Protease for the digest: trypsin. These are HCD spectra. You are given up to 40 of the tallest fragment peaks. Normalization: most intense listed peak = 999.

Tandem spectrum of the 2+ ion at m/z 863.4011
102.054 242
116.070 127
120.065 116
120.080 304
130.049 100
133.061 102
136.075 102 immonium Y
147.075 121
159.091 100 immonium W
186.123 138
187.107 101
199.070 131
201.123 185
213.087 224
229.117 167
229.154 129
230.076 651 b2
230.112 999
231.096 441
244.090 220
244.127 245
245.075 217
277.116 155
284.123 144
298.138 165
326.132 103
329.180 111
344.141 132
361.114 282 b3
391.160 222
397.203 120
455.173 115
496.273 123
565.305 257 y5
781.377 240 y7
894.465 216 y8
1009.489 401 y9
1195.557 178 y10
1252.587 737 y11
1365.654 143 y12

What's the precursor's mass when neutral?
1724.788 Da. Working: subtract the proton mass 1.00728 from the m/z, then multiply by 2.

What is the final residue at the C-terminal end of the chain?
Arginine, written R.

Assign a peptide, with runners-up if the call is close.
DNMLGWDITDYGLGR 99%

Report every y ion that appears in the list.
y5, y7, y8, y9, y10, y11 and y12.

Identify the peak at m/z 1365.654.
m/z 1365.654 is y12: the last 12 residues (LGWDITDYGLGR), charge 1+.

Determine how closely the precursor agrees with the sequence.
Against the calculated m/z of 863.3987, the error is +2.8 ppm.